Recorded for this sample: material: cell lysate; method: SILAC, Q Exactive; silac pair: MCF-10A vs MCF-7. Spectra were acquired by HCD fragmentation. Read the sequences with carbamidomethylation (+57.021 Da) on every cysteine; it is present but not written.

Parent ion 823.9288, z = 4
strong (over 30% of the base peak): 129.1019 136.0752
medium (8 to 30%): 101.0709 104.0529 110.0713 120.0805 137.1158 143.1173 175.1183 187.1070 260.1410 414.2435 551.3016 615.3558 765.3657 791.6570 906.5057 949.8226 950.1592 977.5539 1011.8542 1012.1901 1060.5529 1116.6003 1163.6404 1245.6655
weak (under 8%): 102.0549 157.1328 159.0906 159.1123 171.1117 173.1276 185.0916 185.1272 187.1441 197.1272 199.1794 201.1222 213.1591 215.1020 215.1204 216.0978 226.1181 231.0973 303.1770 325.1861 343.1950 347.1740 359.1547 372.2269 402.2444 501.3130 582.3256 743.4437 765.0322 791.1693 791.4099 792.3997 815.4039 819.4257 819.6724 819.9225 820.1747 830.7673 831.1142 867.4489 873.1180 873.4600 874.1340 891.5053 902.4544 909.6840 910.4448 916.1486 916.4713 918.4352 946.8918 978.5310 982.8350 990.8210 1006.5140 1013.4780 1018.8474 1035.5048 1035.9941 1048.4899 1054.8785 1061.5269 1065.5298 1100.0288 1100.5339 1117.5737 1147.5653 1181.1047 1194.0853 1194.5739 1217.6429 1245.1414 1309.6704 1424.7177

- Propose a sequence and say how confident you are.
  MKSVTEQGAELSNEERNLLSVAYKNVVGAR (high)

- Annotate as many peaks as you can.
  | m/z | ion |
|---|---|
| 101.07 | imm(Q) |
| 102.05 | imm(E) |
| 104.05 | imm(M) |
| 136.08 | imm(Y) |
| 175.12 | y1 |
| 260.14 | b2 |
| 303.18 | y3 |
| 347.17 | b3 |
| 359.15 | int(TEQ) |
| 372.23 | y7^2 |
| 402.24 | y4 |
| 501.31 | y5 |
| 582.33 | y11^2 |
| 615.36 | y6 |
| 743.44 | y7 |
| 791.17 | y29^4 |
| 819.43 | p-18^4 |
| 819.67 | p-17^4 |
| 819.92 | p-17^4 13C |
| 820.17 | p-17^4 13C2 |
| 873.12 | y24^3 |
| 873.46 | y24^3 13C |
| 906.51 | y8 |
| 916.15 | y25^3 |
| 949.82 | y26^3 |
| 950.16 | y26^3 13C |
| 977.55 | y9 |
| 982.84 | y27^3 |
| 1011.85 | y28^3 |
| 1012.19 | y28^3 13C |
| 1065.53 | b19^2 |
| 1100.03 | b20-18^2 |
| 1100.53 | b20-17^2 |
| 1116.60 | y20^2 |
| 1163.64 | y11 |
| 1181.10 | y21^2 |
| 1194.09 | b22^2 |
| 1245.14 | y23^2 |